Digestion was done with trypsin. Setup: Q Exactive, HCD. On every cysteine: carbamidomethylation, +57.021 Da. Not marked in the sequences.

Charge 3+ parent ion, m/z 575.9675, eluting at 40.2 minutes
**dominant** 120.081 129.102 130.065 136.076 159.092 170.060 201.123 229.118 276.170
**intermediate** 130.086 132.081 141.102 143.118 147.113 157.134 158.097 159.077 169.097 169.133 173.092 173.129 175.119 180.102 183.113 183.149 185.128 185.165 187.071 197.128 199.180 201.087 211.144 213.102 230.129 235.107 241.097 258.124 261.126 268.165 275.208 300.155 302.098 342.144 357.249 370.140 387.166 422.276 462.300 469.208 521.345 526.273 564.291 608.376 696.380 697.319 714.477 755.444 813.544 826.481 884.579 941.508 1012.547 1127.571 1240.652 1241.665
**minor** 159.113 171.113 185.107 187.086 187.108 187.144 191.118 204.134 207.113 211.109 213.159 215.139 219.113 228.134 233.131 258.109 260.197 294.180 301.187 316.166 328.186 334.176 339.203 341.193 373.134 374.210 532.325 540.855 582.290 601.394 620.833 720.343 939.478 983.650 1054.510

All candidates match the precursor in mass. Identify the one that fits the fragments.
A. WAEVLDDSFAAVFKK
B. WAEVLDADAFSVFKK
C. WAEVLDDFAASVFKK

Which one? B, WAEVLDADAFSVFKK. The counts of b and y ions that match are 11 for A, 15 for B and 12 for C.

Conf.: 0.99
Assigned peaks:
m/z 120.081: immonium F
m/z 159.092: immonium W
m/z 129.102: y1-H2O+
m/z 608.376: y5+
m/z 147.113: y1+
m/z 422.276: y3+
m/z 230.129: a2+
m/z 755.444: y6+
m/z 300.155: int. AEV
m/z 1127.571: y10+
m/z 258.124: b2+
m/z 130.086: y1-NH3+
m/z 826.481: y7+
m/z 275.208: y2+
m/z 387.166: b3+
m/z 941.508: y8+
m/z 521.345: y4+
m/z 1012.547: y9+
m/z 302.098: int. DAD
m/z 1241.665: y11+ M+1
m/z 564.291: y10++
m/z 1240.652: y11+
m/z 334.176: int. FSV
m/z 328.186: int. VLD
m/z 258.109: int. ADA
m/z 373.134: int. DADA
m/z 316.166: int. FSV-H2O
m/z 620.833: y11++